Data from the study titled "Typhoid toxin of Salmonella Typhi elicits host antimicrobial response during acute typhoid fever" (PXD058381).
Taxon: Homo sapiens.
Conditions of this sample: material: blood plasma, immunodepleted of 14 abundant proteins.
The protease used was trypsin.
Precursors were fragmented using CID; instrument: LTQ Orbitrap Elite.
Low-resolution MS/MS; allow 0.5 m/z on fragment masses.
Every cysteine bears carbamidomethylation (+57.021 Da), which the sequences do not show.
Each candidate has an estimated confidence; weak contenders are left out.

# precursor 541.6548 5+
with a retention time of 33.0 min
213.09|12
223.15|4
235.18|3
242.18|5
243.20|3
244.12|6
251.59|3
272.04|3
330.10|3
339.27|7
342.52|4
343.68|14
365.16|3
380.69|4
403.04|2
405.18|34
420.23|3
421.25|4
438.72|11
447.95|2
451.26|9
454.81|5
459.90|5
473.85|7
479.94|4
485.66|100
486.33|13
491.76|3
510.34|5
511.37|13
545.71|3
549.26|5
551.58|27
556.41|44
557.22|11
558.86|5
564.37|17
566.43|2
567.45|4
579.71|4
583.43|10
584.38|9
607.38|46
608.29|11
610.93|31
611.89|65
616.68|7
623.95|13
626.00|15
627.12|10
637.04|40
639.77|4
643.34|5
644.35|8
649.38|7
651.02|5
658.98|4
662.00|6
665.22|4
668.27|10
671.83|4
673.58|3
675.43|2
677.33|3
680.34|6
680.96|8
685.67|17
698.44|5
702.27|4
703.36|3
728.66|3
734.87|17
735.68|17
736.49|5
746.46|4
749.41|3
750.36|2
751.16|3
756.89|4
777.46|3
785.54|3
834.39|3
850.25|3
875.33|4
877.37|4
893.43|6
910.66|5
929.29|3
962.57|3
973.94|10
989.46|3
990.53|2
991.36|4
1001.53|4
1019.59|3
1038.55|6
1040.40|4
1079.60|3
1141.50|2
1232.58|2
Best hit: CTLKPCDYPDIKHGGLYHENMR
Confidence: very strong
Alternatives: n/a
Modified residues: only the fixed ones; Chemical formula: C116H178N34O35S3; Theoretical neutral mass: 2703.2356 Da; Explained intensity: 36%; Backbone bonds with an ion: 11 of 21; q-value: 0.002; Observed mass: 2703.238 Da; Residues the ladder does not order: C1-K4, P5-D7, I11-K12, H13-G14, L16-Y17, N20-R22
Annotation: 244.12 = b2-H2O, 343.68 = y5 2+, 420.23 = y3, 485.66 = y12 3+, 486.33 = b4-NH3, 549.26 = y4, 556.41 = y14 3+, 583.43 = b5-NH3, 607.38 = y10 2+, 610.93 = y15 3+, 626.00 = b10 2+, 668.27 = y5-H2O, 734.87 = y18 3+, 785.54 = y13 2+, 875.33 = b7, 962.57 = y7, 1019.59 = y8, 1038.55 = b8